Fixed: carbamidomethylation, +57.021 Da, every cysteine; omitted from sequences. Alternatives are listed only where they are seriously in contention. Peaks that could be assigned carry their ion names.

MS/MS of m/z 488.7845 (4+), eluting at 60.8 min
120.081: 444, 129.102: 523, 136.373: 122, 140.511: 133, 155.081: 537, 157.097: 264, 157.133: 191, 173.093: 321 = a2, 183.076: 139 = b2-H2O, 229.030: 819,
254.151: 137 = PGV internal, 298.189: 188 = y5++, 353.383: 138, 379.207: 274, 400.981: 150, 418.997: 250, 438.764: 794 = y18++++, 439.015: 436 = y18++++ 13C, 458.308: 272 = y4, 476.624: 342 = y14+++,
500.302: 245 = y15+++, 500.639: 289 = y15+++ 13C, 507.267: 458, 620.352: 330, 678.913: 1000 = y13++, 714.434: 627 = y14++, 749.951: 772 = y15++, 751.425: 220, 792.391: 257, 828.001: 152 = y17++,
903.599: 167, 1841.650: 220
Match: EAPGVAAGGARPPLLHVAIR
P(correct): 90%
Next best: none
Chemical formula: C87H146N28O23 | Calculated monoisotopic mass: 1951.1116 Da | Precursor mass error: -1.4 ppm | Bond coverage: 7 of 19 | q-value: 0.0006 | Order not shown by the fragments: E1-A2, G4-V5, G8-L15, V17-R20

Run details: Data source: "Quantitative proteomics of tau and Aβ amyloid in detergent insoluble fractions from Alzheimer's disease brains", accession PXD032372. The biological material was derived from Homo sapiens. Sample conditions: material: frontal cortex; clinical group: Alzheimer's disease. For digestion, trypsin was used. Precursors were fragmented using HCD; instrument: Orbitrap Eclipse.